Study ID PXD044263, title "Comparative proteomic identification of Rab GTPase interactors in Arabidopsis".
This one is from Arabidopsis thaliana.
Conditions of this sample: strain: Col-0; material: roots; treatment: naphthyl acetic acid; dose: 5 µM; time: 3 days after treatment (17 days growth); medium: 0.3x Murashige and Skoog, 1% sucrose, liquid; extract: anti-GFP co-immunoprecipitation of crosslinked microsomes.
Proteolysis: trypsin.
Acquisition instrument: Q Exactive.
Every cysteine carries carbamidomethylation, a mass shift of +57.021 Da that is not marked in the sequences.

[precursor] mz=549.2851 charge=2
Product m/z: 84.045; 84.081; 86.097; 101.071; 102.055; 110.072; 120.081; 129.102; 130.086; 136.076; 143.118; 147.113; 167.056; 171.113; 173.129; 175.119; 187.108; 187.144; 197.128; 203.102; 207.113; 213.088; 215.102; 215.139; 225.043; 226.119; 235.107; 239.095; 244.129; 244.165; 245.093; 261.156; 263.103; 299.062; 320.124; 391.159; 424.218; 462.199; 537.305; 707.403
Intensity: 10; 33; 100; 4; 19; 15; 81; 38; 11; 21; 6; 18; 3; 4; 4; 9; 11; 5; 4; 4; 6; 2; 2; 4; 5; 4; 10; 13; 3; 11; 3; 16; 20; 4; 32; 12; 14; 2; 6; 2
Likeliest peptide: (fo)-SFGAAVIYNK (85%)
Modified residues: formylation on the N-terminus
Formula: C51H76N12O15
Mass error: +0.3 ppm
Neutral mass: 1096.556 Da
Order not shown by the fragments: S1-F2
Peak identities:
* 147.113 = y1+
* 261.156 = y2+
* 424.218 = y3+
* 537.305 = y4+
* 707.403 = y6+
* 263.103 = b2+
* 320.124 = b3+
* 391.159 = b4+
* 462.199 = b5+
* 129.102 = y1-H2O+
* 130.086 = y1-NH3+
* 244.129 = y2-NH3+
* 245.093 = b2-H2O+
* 235.107 = a2+
* 143.118 = AV-CO internal
* 171.113 = AV internal
* 84.081 = imm K-NH3
* 86.097 = imm L/I
* 120.081 = imm F
* 136.076 = imm Y